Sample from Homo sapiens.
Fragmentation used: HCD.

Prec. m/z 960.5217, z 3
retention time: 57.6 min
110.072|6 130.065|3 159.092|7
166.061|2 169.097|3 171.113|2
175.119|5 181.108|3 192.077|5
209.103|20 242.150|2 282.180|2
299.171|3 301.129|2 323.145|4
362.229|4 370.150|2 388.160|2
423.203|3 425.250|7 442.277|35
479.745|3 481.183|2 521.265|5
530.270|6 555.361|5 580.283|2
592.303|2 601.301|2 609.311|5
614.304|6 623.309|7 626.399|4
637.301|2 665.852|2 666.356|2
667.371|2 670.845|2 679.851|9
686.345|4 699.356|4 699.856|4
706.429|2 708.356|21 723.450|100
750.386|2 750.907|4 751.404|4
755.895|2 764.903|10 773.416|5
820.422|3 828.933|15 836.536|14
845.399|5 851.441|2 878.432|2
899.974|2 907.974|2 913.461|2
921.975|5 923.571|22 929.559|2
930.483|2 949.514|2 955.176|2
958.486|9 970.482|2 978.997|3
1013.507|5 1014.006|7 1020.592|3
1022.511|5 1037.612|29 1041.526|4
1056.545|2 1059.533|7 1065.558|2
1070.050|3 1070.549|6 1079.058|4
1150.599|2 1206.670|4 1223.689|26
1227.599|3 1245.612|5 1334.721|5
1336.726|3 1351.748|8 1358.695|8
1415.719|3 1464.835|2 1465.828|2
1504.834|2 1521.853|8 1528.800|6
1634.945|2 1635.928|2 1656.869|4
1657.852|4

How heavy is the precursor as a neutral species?
The value is 2878.543 Da, the product of (m/z − 1.00728) and 3.

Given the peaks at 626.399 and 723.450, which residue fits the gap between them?
The distance between the peaks is 97.051, which fits the residue mass of proline (P), 97.053.

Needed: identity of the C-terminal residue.
R = arginine.

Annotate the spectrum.
y1+ at 175.12, y4+ at 442.28, y5+ at 555.36, y6+ at 626.40, y7+ at 723.45, y7++ at 362.23, y8+ at 836.54, y9+ at 923.57, y10+ at 1037.61, y11+ at 1223.69, y12+ at 1351.75, y13+ at 1464.84, y14+ at 1521.85, y15+ at 1634.95, b2+ at 209.10, b3+ at 323.15, b6+ at 580.28, b8+ at 845.40, b8++ at 423.20, b9+ at 958.49, b9++ at 479.75, b10+ at 1059.53, b10++ at 530.27, b11+ at 1245.61, b11++ at 623.31, b12+ at 1358.70, b12++ at 679.85, b13+ at 1415.72, b14+ at 1528.80, b14++ at 764.90, b15+ at 1656.87, b15++ at 828.93, b16++ at 921.98, b17++ at 979.00, b18++ at 1022.51, b19++ at 1079.06, y4-NH3+ at 425.25, y7-NH3+ at 706.43, y10-NH3+ at 1020.59, y11-NH3+ at 1206.67, y12-NH3+ at 1334.72, y12-H2O++ at 667.37, y14-NH3+ at 1504.83, b10-H2O+ at 1041.53, b10-H2O++ at 521.27, b11-H2O+ at 1227.60, b11-H2O++ at 614.30, b12-H2O++ at 670.85, b13-H2O++ at 699.36, b13-NH3++ at 699.86, b14-H2O++ at 755.90, b15-NH3++ at 820.42, b16-NH3++ at 913.46, b17-NH3++ at 970.48, b18-H2O++ at 1013.51, b18-NH3++ at 1014.01, b19-H2O++ at 1070.05, b19-NH3++ at 1070.55, a2+ at 181.11, int(PA) at 169.10, int(LG) at 171.11, int(LQ) at 242.15, int(LPA) at 282.18, int(GLQ) at 299.17, int(WN) at 301.13, int(WNS-H2O) at 370.15, int(WNS) at 388.16, H immonium at 110.07, W immonium at 159.09, y13+ 13C at 1465.83

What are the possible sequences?
  AHNGSLQHLTWLGLQWNSLPALPGIR: secure, 99%

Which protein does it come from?
RANBP2-like and GRIP domain-containing protein 1 (RGPD1, P0DJD0), residues 421 to 446; number of other genes with the same peptide: 6.